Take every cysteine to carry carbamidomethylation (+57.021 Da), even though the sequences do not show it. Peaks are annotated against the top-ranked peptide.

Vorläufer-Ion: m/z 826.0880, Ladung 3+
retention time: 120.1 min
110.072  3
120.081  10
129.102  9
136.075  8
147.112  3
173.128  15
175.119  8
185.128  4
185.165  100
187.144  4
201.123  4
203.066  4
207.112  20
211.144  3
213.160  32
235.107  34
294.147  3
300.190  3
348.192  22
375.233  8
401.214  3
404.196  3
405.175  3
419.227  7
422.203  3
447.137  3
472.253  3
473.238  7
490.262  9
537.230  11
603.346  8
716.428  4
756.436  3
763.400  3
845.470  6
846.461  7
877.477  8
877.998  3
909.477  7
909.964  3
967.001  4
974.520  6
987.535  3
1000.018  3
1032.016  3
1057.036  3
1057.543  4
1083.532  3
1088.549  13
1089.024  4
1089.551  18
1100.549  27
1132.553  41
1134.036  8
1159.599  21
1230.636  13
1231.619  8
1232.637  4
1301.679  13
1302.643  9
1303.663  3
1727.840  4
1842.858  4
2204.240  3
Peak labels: 147.112 (y1) | 294.147 (y2) | 422.203 (y3) | 537.230 (y4) | 763.400 (y6) | 909.477 (y15²⁺) | 967.001 (y16²⁺) | 1089.024 (y18²⁺) | 1132.553 (y19²⁺) | 213.160 (b2) | 300.190 (b3) | 129.102 (y1-H2O) | 404.196 (y3-H2O) | 405.175 (y3-NH3) | 1057.036 (y18-CH4SO²⁺) | 1100.549 (y19-CH4SO²⁺) | 1083.532 (b19-NH3²⁺) | 185.165 (a2) | 1057.543 (y18-CH4SO²⁺+i)
Rank 1: VISDEDLELLLDRSDLIDQM(+15.99)K
Match probability: 90%
Modifications: oxidation on M20
Theoretical neutral mass: 2475.2414 Da
Share of listed intensity explained: 43%
Bonds covered: 9 of 20
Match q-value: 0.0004
Protein: Lymphocyte-specific helicase (Hells, Q60848)
Position in protein: 774-794
Observed mass: 2475.242 Da
Apparently also in the isolation window: SFLAAANEEILDSLR/2 at m/z 824.93, with 175.119 (y1) | 235.107 (b2) | 348.192 (b3) | 375.233 (y3) | 419.227 (b4) | 490.262 (b5) | 603.346 (y5) | 716.428 (y6) | 845.470 (y7) | 1088.549 (y9) | 1159.599 (b11)

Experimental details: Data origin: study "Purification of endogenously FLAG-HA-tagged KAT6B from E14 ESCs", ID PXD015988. Source organism: Mus musculus. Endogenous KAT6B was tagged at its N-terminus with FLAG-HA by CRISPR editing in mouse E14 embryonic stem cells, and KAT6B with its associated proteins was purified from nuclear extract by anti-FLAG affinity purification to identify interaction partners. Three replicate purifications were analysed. Proteins were proteolysed with trypsin. The spectra come from Orbitrap Fusion Lumos, and fragmentation was by HCD.